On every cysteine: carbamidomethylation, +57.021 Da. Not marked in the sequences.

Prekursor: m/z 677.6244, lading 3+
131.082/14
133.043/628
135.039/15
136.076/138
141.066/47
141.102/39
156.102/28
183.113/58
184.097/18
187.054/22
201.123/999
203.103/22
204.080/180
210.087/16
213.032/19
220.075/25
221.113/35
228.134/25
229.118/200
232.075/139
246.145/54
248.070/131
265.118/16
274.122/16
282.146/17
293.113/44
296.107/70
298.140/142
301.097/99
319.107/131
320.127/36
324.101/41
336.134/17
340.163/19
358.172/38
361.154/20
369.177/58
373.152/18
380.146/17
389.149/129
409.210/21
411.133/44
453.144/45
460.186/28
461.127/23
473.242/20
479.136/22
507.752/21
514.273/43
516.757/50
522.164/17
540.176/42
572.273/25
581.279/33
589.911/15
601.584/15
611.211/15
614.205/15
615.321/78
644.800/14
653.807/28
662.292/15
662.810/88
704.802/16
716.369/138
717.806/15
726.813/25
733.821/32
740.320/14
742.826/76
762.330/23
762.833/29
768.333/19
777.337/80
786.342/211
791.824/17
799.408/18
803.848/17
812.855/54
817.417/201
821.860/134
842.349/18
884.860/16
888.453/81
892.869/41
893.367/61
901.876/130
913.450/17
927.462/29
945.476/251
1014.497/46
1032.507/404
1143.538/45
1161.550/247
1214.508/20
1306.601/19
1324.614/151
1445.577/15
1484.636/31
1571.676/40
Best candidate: DLCASCYESGATTTRHTT
Chance of being right: 99%
Mods: only the fixed ones
Monoisotopic mass: 2029.8470 Da
Explained intensity: 86%
Bonds covered: 15 of 17
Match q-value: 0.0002
Neutral mass: 2029.851 Da
Marked peaks: 133.043 = imm C(cam) | 136.076 = imm Y | 201.123 = a2 | 203.103 = y2-H2O | 204.080 = int(CA-CO) | 220.075 = int(SC-CO) | 221.113 = y2 | 229.118 = b2 | 232.075 = int(CA) | 248.070 = int(SC) | 265.118 = int(YE-CO) | 274.122 = int(LC) | 293.113 = int(YE) | 296.107 = int(CY-CO) | 301.097 = int(CAS-H2O) | 319.107 = int(CAS) | 324.101 = int(CY) | 340.163 = y3-H2O | 358.172 = y3 | 361.154 = a3 | 380.146 = int(YES) | 389.149 = b3 | 409.210 = y7++ | 411.133 = int(SCY) | 453.144 = int(CYE) | 460.186 = b4 | 473.242 = y9++ | 479.136 = int(CASC) | 507.752 = y10-H2O++ | 514.273 = y4 | 516.757 = y10++ | 540.176 = int(SCYE) | 572.273 = y11-H2O++ | 581.279 = y11++ | 601.584 = y16+++ | 615.321 = y5 | 653.807 = y12-H2O++ | 662.810 = y12++ | 716.369 = y6 | 733.821 = y13-H2O++ | 742.826 = y13++ | 777.337 = y14-H2O++ | 786.342 = y14++ | 799.408 = y7-H2O | 812.855 = y15-H2O++ | 817.417 = y7 | 821.860 = y15++ | 888.453 = y8 | 892.869 = y16-H2O++ | 893.367 = y16-NH3++ | 901.876 = y16++ | 927.462 = y9-H2O | 945.476 = y9 | 1014.497 = y10-H2O | 1032.507 = y10 | 1143.538 = y11-H2O | 1161.550 = y11 | 1306.601 = y12-H2O | 1324.614 = y12 | 1484.636 = y13 | 1571.676 = y14

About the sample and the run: Protein digestion was performed with Asp-N. Recorded with HCD fragmentation (instrument: Orbitrap Exploris 480).